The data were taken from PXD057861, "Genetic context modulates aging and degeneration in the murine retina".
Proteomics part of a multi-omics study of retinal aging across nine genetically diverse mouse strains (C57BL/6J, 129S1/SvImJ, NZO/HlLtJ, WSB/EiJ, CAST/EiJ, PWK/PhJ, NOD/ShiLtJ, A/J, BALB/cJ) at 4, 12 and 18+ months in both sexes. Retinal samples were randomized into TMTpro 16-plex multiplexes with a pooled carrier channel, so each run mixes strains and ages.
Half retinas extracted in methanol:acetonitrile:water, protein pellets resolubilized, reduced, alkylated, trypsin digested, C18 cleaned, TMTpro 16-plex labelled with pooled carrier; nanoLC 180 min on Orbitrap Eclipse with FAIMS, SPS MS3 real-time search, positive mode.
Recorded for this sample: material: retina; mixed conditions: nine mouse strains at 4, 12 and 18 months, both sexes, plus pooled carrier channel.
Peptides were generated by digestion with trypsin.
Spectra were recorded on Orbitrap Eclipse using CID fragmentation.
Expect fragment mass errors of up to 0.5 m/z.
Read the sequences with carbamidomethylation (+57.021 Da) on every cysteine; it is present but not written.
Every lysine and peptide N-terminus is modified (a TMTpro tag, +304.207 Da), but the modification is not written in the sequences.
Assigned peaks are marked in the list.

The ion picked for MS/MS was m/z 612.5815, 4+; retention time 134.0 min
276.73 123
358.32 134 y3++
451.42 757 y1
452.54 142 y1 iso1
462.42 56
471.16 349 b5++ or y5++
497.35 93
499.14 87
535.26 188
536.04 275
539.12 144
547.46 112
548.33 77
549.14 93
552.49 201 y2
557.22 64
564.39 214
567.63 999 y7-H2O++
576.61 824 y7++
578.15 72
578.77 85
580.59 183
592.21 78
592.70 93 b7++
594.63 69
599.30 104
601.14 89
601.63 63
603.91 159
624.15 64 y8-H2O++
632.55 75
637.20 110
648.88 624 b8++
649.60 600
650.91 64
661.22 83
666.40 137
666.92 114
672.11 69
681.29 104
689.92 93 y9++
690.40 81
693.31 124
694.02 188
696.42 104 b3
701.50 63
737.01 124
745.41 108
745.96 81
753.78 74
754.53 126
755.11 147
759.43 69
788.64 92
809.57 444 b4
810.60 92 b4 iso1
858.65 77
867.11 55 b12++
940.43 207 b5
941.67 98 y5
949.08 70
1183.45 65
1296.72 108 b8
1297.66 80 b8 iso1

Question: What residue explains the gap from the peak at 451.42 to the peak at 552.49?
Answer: Difference 101.07, in line with threonine (T) (residue mass 101.05).

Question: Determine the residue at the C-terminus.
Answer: Lysine (K).

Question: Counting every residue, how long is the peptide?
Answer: 15 amino acid residues.

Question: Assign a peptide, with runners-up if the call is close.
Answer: FEDLMENLPLPEYTK, probability 99%

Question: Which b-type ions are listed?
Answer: b3, b4, b5, b7, b8 and b12.

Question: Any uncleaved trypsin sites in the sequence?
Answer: No site was missed.

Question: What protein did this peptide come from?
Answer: Lysine-specific demethylase 3B (Kdm3b, Q6ZPY7), residues 1503 to 1517.

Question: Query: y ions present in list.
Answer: y1, y2, y3, y5, y7 and y9.